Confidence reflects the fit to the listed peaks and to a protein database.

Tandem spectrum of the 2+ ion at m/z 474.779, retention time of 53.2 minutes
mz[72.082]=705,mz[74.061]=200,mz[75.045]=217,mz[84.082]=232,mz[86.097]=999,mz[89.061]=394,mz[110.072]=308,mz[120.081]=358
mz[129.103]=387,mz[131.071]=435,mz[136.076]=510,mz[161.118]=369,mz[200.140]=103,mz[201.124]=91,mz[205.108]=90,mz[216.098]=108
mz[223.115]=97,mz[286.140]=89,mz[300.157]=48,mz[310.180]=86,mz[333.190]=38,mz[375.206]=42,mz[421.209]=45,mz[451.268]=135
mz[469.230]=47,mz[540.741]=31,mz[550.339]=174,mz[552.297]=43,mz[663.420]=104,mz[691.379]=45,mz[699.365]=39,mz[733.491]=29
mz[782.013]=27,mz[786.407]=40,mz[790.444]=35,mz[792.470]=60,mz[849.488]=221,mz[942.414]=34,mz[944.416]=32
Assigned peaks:
72.082: immonium V
86.097: immonium L/I
129.103: a2
136.076: immonium Y
286.140: b3
300.157: int. GEL
451.268: y3
550.339: y4
663.420: y5
792.470: y6
849.488: y7
First choice: VGELVYLR 99%
Theoretical neutral mass: 947.5440 Da
Intensity explained: 49%
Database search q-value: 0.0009
Source protein: Uncharacterized protein (PF3D7_1237200, Q8I551)
Location: 323-330
Protein's organism: Plasmodium falciparum
Measured neutral mass: 947.543 Da
Order not fixed by the main ion series: Y6-R8

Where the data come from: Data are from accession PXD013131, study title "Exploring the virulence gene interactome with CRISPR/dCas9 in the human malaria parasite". Taxon: Plasmodium falciparum 3D7. enzyme=trypsin. Fragmentation by HCD; spectra measured on Q Exactive HF-X.